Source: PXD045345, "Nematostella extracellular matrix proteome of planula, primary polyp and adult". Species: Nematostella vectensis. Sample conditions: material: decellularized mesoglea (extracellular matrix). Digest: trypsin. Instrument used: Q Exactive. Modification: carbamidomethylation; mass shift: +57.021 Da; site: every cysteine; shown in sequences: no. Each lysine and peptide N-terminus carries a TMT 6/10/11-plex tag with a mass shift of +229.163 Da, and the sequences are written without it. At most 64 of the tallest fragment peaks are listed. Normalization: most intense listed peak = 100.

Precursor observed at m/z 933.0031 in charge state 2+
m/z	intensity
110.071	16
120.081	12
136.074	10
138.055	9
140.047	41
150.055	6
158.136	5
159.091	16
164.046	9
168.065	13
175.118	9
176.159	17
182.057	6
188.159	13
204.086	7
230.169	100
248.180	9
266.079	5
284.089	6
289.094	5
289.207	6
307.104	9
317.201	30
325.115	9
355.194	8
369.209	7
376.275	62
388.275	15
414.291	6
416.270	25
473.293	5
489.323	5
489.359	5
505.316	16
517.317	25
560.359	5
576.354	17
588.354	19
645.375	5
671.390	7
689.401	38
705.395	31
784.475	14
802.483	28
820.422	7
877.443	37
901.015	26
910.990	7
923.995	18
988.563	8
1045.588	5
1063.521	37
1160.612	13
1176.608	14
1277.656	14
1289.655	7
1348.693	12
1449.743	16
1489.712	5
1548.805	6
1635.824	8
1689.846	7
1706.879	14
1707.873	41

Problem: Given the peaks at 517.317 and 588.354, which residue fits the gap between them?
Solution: The difference is 71.037, which corresponds to alanine (A), residue mass 71.037.

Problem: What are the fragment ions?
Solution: 230.169 whole tag, 376.275 y1, 689.401 b5, 1063.521 y7, 877.443 y6, 705.395 y4, 317.201 b1, 802.483 b6, 416.270 b2, 517.317 b3, 588.354 b4, 923.995 parent-H2O++, 576.354 y3, 1449.743 y11, 505.316 y2, 159.091 Imm-W, 388.275 a2, 784.475 b6-H2O, 1176.608 y8, 1277.656 y9, 1160.612 b9, 1348.693 y10, 988.563 b7, 671.390 b5-H2O, 820.422 y5, 1289.655 b10, 1548.805 y12, 289.207 a1, 560.359 a4, 1045.588 b8, 489.323 a3

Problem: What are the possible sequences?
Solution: SVTATLWGDEAEK
ID confidence: 99%
Other contenders: none close

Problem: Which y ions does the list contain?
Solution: y1, y2, y3, y4, y5, y6, y7, y8, y9, y10, y11 and y12.

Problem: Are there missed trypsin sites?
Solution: No missed cleavages.